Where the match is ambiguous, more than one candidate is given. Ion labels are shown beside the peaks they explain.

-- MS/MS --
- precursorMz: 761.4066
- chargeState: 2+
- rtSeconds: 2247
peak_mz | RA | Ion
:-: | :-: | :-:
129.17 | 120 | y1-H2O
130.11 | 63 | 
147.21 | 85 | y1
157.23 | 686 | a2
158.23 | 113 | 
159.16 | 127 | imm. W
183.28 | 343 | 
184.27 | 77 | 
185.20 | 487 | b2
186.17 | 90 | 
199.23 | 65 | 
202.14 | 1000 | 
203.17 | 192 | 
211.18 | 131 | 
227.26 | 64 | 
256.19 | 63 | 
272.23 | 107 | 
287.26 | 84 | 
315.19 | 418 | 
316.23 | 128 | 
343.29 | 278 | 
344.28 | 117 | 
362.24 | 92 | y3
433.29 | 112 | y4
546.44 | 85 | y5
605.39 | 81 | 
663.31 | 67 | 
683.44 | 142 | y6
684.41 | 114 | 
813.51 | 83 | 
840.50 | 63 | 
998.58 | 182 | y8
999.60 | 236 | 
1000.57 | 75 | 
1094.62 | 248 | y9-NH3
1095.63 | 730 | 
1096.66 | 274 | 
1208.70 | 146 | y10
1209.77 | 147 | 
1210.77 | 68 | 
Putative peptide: ALEPIWEHLASQK - 99%
Mods: none
Elemental formula: C70H108N18O20
Explained intensity: 32%
Bonds covered: 8 of 12
Neutral mass: 1520.799 Da

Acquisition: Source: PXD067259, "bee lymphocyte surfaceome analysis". Species of origin: Apis mellifera. Sample conditions: material: hemocytes; extract: cell-surface tryptic shaving peptides. The protease used was trypsin. Acquired on Orbitrap Exploris 240 with HCD. Fragment m/z values are accurate only to about 0.5.